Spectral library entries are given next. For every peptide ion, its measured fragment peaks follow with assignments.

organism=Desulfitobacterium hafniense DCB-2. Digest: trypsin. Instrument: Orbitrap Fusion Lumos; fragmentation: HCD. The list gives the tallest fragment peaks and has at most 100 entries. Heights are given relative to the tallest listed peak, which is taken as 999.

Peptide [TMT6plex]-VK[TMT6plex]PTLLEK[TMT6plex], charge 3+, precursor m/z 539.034
156.124 20
158.137 19
159.134 20
173.151 41
175.158 19
176.161 40
181.098 19
186.154 32
188.161 46
199.109 23
218.152 30
222.159 18
229.169 19
230.172 855 tag ion
294.184 21 int. PTL-18
301.246 170 a(1)
312.194 27 int. PTL
313.246 31
328.257 19
329.185 26
329.241 218 b(1)
329.757 199
330.273 31
343.755 270 b(2)^2
346.268 34
376.279 270 y(1)
386.264 33
420.793 49
428.809 95
433.801 24 b(4)-18^2
442.807 196 b(4)^2
457.338 26
463.338 18
477.335 25
485.352 169
487.312 25 y(2)-18
499.349 203 b(5)^2
505.323 295 y(2)
524.360 35
524.694 81
528.377 83
529.376 94
531.385 56
532.384 64
533.033 32 parent-18^3
533.366 83
541.894 30
542.396 37
555.892 125 b(6)^2
606.416 21
606.918 22
618.409 278 y(3)
620.414 98 b(7)^2
620.915 141 b(7)^2 13C
629.420 69
629.921 86
643.932 206 y(7)^2
644.434 269 y(7)^2 13C
658.509 31 a(2)
686.503 106 b(2)
693.467 95
693.969 162
707.475 23
714.974 21
720.481 52
720.978 59
722.482 42
728.987 353
729.446 27
729.487 999
771.468 20
772.469 26
775.477 22
832.542 74 y(5)
840.568 27
884.606 35 b(4)
911.585 39 y(6)-18
929.596 442 y(6)
953.652 25
956.659 19
969.697 21 a(5)
997.691 50 b(5)
1082.694 20
1085.702 19
1110.777 28 b(6)
1111.780 30 b(6) 13C
1128.732 31
1129.731 54
1132.739 36
1228.801 29
1239.820 25 b(7)
1240.823 27 b(7) 13C
1282.817 21
1298.839 81
1299.841 112
1301.838 115
1303.840 26
1304.857 63
1305.859 67
1306.851 69
P(correct): 99%

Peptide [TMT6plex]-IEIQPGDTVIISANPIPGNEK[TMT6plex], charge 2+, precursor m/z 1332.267
100.653 29
101.291 28
102.272 20
108.449 24
115.007 28
120.591 25
134.499 25
134.544 31
137.306 31
144.703 27
146.017 28
155.083 41 int. PG
155.199 33
158.227 32
168.147 34
178.253 705
178.258 52
178.734 32
178.795 32
186.154 37
223.549 40
230.172 368 tag ion
230.852 34
270.111 92 int. PGD
315.262 73 a(1)
318.082 36
328.430 39
331.292 44
336.097 40
343.258 134 b(1)
353.149 56
371.160 48 int. PGDT
375.829 38
376.279 125 y(1)
438.868 45
444.306 101 a(2)
452.217 61
472.301 522 b(2)
505.323 86 y(2)
557.389 50 a(3)
558.395 61
583.311 62 int. PGDTVI
585.387 301 b(3)
676.388 59 y(4)
685.449 73 a(4)
713.446 468 b(4)
773.442 999 y(5)
829.467 47
982.547 124 b(7)
983.577 111 y(7)
1083.598 101 b(8)
1099.199 44
1182.664 87 b(9)
1295.753 50 b(10)
1296.756 95
1408.841 56 b(11)
1478.547 44
P(correct): 99%